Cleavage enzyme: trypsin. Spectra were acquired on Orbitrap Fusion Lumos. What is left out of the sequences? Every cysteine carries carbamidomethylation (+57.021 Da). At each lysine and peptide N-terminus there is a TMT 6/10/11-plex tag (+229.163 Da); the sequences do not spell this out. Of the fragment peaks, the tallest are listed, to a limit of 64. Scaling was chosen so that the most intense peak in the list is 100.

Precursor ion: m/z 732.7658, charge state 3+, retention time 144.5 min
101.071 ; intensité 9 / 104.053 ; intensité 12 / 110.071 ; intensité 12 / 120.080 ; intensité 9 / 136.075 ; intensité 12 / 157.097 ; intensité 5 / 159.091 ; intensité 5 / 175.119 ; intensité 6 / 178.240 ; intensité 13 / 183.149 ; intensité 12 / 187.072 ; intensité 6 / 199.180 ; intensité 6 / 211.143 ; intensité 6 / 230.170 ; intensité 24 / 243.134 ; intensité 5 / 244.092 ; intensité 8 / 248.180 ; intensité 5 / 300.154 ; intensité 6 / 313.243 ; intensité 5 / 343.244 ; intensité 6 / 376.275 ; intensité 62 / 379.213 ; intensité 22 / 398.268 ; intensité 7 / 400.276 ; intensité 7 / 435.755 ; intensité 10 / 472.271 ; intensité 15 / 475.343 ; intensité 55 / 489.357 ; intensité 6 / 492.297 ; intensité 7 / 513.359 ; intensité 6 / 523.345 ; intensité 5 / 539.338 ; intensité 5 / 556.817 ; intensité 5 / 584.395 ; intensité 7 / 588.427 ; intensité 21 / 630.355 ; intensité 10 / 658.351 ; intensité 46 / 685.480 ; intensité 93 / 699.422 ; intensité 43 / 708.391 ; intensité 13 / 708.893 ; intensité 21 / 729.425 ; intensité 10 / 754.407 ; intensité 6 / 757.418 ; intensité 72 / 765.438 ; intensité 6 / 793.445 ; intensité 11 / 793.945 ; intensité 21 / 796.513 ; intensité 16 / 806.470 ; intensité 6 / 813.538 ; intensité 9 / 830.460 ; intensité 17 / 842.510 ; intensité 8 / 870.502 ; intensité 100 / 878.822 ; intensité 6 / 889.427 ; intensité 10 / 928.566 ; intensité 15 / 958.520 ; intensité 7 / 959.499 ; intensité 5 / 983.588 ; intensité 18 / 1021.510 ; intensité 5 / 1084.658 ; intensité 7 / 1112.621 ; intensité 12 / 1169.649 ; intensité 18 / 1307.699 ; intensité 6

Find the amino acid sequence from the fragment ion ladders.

The uncharged mass of the precursor at m/z 732.7658 (3+) is 2195.276 Da.

y ladder, read from the C-terminal end, beginning with water plus a proton (19.018):
y1 376.275: +357.257 = K(+229.16)
y2 475.343: +99.068 = V
y3 588.427: +113.084 = L/I
y4 685.480: +97.053 = P
y5 813.538: +128.058 = Q
y6 928.566: +115.028 = D
y(n) 1084.658: +156.092 = a mass that would fit R, or G + V
End of the y ladder to MH+: 1111.62 = an open gap

b fragments, read from the N-terminus, starting with one proton (1.007):
b(n) 472.271: +471.264 = a mass that would fit N + Q, after taking off the terminal +229.16
b(n) 658.351: +186.080 = W
b(n) 757.418: +99.067 = V
b(n) 870.502: +113.084 = L/I
b(n) 983.588: +113.086 = L/I
b(n) 1112.621: +129.033 = E
b(n) 1169.649: +57.028 = G

Given the precursor mass, the b ion at 1169.649 and the y ion at 928.566 break bonds that are 99.08 apart: V

Sequence with mass gaps: <gap 471.264>WVLLEGVDQPLVK. L stands for leucine or isoleucine, which have the same mass.

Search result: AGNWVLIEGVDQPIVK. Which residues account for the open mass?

471.264 Da is (+229.16)-AGN, whose residues add up to 471.264.
Calculated mass 2195.272 Da; observed 2195.276 Da.

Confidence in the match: very strong
Explained peaks: 101.071 (immonium Q), 157.097 (GV internal), 159.091 (immonium W), 183.149 (PI-CO internal), 187.072 (EG internal), 211.143 (PI internal), 230.170 (tag ion), 243.134 (IE internal), 244.092 (DQ internal), 300.154 (IEG internal), 343.244 (y4²⁺), 376.275 (y1), 472.271 (b3), 475.343 (y2), 588.427 (y3), 630.355 (a4), 658.351 (b4), 685.480 (y4), 729.425 (a5), 757.418 (b5), 796.513 (y5-NH3), 813.538 (y5), 842.510 (a6), 870.502 (b6), 928.566 (y6), 983.588 (b7), 1084.658 (y8), 1112.621 (b8), 1169.649 (b9)